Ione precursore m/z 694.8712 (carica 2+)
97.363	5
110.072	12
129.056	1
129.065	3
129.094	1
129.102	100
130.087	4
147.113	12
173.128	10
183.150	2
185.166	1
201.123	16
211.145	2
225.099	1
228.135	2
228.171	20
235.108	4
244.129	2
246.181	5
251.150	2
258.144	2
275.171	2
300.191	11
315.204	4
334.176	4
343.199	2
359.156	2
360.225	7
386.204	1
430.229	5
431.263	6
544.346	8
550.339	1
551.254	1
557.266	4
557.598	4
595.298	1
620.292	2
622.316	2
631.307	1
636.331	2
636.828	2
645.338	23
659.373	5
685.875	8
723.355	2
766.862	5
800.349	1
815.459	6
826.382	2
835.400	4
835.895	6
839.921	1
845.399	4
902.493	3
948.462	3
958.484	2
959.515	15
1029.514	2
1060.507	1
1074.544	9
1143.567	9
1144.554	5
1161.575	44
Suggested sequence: VKSDGSGVDLANVK (0.99)
Elemental formula: C58H101N17O22
Monoisotopic mass: 1387.7307 Da
Precursor error: -2.1 ppm
Explained intensity: 70%
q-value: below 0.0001
Order not fixed by the main ion series: none
Fragment ions: y1 = 147.113, y2 = 246.181, y3 = 360.225, y4 = 431.263, y5 = 544.346, y6 = 659.373, y8 = 815.459, y9 = 902.493, y10 = 959.515, y11 = 1074.544, y12 = 1161.575, y13²⁺ = 645.338, b2 = 228.171, b3 = 315.204, b4 = 430.229, b7 = 631.307, b9 = 845.399, b10 = 958.484, b11 = 1029.514, b12 = 1143.567, y1-H2O = 129.102, y1-NH3 = 130.087, y3-NH3 = 343.199, y12-NH3 = 1144.554, y13-H2O²⁺ = 636.331, y13-NH3²⁺ = 636.828, b2-NH3 = 211.145, int. SGV = 244.129, int. SGVD = 359.156
Further peaks fit a co-eluting peptide: SLVIHSASTTHSQLTDEQK (3+), giving b2 = 201.123, y2 = 275.171, b3 = 300.191, b5 = 550.339, y5 = 620.292, y8 = 948.462

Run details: Biological source: Paracoccus denitrificans SD1. Sample details: material: cells. Digestion of the proteins employed trypsin. For these measurements the instrument was Orbitrap Exploris 480 and fragmentation was done by HCD.